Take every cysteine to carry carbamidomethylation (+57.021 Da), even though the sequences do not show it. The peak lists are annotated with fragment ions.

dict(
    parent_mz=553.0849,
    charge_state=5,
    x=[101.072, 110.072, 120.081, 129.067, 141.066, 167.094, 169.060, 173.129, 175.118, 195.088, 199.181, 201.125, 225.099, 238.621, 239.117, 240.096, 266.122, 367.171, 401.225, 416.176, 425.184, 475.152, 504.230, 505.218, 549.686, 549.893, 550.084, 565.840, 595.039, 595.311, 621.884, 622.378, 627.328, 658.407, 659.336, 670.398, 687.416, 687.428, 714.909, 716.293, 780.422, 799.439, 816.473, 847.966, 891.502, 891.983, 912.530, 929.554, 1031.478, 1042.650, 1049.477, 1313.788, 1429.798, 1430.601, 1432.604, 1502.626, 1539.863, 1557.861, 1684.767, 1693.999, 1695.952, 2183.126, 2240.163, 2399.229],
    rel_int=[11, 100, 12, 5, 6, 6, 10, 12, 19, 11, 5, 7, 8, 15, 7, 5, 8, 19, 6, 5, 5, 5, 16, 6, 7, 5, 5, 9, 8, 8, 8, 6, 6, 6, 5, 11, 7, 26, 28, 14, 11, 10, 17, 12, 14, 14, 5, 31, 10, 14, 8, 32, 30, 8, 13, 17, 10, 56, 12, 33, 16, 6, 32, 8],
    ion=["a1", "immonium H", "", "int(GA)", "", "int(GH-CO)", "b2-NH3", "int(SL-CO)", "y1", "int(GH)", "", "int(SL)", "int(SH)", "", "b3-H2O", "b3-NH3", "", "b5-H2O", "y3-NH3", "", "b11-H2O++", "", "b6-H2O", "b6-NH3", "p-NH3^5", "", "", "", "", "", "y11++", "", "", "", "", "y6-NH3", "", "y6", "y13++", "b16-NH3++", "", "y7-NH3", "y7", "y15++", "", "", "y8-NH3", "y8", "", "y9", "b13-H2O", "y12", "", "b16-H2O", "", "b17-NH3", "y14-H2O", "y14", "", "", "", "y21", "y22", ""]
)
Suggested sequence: QGAAGHGGGSSLSHEDALSLLEGLVSRR, high
Molecular formula: C114H189N39O41
Theoretical neutral mass: 2760.3903 Da
Bonds covered: 12 of 27

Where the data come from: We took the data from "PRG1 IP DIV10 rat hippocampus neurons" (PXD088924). Sample species: Rattus norvegicus. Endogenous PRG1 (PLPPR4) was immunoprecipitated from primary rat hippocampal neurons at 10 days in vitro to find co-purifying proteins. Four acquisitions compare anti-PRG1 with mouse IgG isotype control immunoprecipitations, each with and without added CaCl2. Sample conditions: material: primary hippocampal neurons, immunoprecipitate; time: 10 days in vitro. The digestion used trypsin. Source instrument: Q Exactive HF-X. Peaks come from MaxQuant's processed lists, in which most multiply charged fragments are given as 1+.